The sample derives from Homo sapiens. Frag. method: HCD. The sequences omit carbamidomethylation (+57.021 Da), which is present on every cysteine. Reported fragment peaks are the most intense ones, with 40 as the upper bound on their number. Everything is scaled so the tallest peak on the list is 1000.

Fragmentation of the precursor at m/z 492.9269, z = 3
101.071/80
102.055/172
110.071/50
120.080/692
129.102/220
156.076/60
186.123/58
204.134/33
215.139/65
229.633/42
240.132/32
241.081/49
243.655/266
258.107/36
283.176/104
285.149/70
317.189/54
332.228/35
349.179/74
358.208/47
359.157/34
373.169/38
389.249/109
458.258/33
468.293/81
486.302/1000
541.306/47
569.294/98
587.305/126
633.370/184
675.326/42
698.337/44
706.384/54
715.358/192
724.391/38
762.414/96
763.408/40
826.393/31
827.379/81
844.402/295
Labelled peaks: 204.134 y2, 332.228 y3, 389.249 y4, 486.302 y5, 243.655 y5²⁺, 633.370 y6, 317.189 y6²⁺, 762.414 y7, 373.169 b3, 587.305 b5, 715.358 b6, 844.402 b7, 129.102 y1-H2O, 186.123 y2-H2O, 240.132 b2-H2O, 569.294 b5-H2O, 285.149 b5-H2O²⁺, 698.337 b6-NH3, 349.179 b6-H2O²⁺, 826.393 b7-H2O, 827.379 b7-NH3, 215.139 int(IT), 258.107 int(QE), 283.176 int(PGK), 359.157 int(TQE), 101.071 imm(Q), 102.055 imm(E), 120.080 imm(F)
Interpretation: KEDITQEFPGKGK
Confidence: 0.99
Modified residues: none | Intensity explained: 88% | From protein: Eukaryotic translation initiation factor 4 gamma 2 (EIF4G2, P78344) | Location: 870-882 | Organism: Homo sapiens | Observed mass: 1475.759 Da